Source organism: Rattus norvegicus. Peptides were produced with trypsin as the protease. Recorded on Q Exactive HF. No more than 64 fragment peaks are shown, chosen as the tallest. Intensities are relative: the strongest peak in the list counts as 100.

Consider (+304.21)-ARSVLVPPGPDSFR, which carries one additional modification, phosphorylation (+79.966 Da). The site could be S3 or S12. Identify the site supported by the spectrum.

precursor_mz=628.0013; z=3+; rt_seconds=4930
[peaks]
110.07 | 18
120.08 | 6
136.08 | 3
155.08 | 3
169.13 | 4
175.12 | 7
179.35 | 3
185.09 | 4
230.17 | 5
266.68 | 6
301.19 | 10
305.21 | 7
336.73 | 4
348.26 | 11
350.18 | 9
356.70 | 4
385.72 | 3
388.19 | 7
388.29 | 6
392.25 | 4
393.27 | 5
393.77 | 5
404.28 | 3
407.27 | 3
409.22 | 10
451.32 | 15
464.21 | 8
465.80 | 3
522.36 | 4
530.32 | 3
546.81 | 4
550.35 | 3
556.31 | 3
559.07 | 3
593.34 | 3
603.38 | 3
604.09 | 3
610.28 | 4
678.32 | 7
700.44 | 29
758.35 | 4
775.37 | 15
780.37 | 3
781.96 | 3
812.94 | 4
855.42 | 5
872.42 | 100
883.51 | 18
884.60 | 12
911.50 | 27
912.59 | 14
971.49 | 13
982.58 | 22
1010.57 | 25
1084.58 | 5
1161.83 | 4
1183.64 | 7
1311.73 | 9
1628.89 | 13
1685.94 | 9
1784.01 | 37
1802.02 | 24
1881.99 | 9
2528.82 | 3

The modification is on S3: (+304.21)-ARS(+79.97)VLVPPGPDSFR. y(8) at 872.42, b(5) at 911.50 and b(6) at 1010.57 will fit S3 but will not fit S12.

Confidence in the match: almost certain
Ions assigned: 120.08 is immonium F, 155.08 is PG internal, 175.12 is y(1), 266.68 is b(2)²⁺, 301.19 is b(3)-H3PO4²⁺, 305.21 is cleaved tag, 348.26 is a(1), 350.18 is b(3)²⁺, 388.19 is y(7)²⁺, 407.27 is b(5)-H3PO4²⁺, 409.22 is y(3), 464.21 is PPGPD internal, 678.32 is y(6), 700.44 is b(4)-H3PO4, 758.35 is y(7)-NH3, 775.37 is y(7), 872.42 is y(8), 883.51 is a(5), 911.50 is b(5), 912.59 is b(6)-H3PO4, 971.49 is y(9), 982.58 is a(6), 1010.57 is b(6), 1084.58 is y(10), 1183.64 is y(11), 1881.99 is parent